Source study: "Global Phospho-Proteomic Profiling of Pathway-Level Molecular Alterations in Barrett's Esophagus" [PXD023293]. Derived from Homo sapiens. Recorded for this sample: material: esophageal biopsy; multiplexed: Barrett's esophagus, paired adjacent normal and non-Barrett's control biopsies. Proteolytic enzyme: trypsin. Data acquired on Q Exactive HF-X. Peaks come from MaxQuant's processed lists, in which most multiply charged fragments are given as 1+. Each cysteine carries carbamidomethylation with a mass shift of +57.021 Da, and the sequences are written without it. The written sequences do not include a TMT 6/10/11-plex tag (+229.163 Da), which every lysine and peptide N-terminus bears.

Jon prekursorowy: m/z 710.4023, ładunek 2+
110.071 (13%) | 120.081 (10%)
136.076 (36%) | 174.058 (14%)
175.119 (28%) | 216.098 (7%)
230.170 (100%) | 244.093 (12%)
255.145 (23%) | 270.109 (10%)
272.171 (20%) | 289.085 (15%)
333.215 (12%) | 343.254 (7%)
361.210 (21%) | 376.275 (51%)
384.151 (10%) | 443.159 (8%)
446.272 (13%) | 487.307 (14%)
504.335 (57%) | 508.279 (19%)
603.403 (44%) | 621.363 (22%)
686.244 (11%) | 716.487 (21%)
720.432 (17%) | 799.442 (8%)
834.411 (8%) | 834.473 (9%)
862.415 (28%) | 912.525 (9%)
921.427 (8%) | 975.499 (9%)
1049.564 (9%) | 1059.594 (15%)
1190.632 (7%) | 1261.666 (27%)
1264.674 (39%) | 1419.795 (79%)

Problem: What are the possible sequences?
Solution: MFIVNTNVPR
Reliability: firm, 99%
Other candidates: none in contention

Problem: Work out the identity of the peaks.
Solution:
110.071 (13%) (?) | 120.081 (10%) (imm. F)
136.076 (36%) (?) | 174.058 (14%) (?)
175.119 (28%) (y1) | 216.098 (7%) (?)
230.170 (100%) (tag ion) | 244.093 (12%) (?)
255.145 (23%) (y2-NH3) | 270.109 (10%) (?)
272.171 (20%) (y2) | 289.085 (15%) (?)
333.215 (12%) (a1) | 343.254 (7%) (?)
361.210 (21%) (b1) | 376.275 (51%) (?)
384.151 (10%) (?) | 443.159 (8%) (?)
446.272 (13%) (?) | 487.307 (14%) (?)
504.335 (57%) (?) | 508.279 (19%) (b2)
603.403 (44%) (?) | 621.363 (22%) (b3)
686.244 (11%) (?) | 716.487 (21%) (?)
720.432 (17%) (b4) | 799.442 (8%) (y7)
834.411 (8%) (?) | 834.473 (9%) (b5)
862.415 (28%) (?) | 912.525 (9%) (y8)
921.427 (8%) (?) | 975.499 (9%) (?)
1049.564 (9%) (b7) | 1059.594 (15%) (y9)
1190.632 (7%) (?) | 1261.666 (27%) (?)
1264.674 (39%) (?) | 1419.795 (79%) (precursor)

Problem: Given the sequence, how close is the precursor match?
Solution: Calc. m/z 710.4026, error -0.5 ppm.

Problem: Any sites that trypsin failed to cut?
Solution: No, none.